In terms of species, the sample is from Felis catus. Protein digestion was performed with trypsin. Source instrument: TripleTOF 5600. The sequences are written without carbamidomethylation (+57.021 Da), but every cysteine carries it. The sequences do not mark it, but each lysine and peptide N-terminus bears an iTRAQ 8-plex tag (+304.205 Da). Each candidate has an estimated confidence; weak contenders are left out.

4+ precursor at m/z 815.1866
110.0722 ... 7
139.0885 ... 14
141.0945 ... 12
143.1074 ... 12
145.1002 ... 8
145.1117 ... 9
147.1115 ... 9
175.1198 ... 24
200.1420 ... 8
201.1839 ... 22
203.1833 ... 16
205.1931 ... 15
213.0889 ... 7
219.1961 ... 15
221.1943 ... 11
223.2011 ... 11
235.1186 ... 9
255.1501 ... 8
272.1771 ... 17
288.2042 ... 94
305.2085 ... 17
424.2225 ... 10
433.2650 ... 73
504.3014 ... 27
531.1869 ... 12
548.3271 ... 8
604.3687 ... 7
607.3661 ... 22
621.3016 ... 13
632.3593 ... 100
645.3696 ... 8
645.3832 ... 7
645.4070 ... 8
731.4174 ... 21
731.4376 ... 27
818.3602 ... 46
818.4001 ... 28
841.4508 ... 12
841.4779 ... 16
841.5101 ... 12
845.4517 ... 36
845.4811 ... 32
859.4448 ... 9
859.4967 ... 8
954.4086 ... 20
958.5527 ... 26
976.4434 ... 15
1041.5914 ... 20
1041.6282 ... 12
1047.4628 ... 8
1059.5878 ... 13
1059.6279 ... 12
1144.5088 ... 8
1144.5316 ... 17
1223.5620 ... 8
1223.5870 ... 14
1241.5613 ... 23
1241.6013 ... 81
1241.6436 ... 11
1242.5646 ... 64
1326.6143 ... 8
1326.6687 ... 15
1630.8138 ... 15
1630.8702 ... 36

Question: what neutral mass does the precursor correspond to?
By the relation M = (m/z − 1.00728) × 4, M is 3256.717 Da.

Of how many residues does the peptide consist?
It contains 25 residues.

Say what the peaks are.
{"175.1198": "y1 +R", "288.2042": "y2 +I", "976.4434": "y9", "1144.5316": "y11 +PA", "1241.6013": "y12 +P", "621.3016": "y12++", "433.2650": "b1 +Q", "504.3014": "b2 +A", "632.3593": "b3 +Q", "731.4376": "b4 +V", "845.4811": "b5 +N", "958.5527": "b6 +L", "1059.6279": "b7 +T", "1223.5870": "y12-H2O", "1041.5914": "b7-H2O", "604.3687": "a3", "213.0889": "PD internal", "424.2225": "PPAGT internal", "531.1869": "PCASD internal"}

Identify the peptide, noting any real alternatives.
QAQVNLTVVDKPDPPAGTPCASDIR (confident)

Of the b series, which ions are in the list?
b1, b2, b3, b4, b5, b6 and b7.

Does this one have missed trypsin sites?
None.

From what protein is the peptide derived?
Myosin light chain kinase, smooth muscle (MYLK, A0ABI7XV90), residues 1472 to 1496.

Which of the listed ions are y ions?
y1, y2, y9, y11 and y12.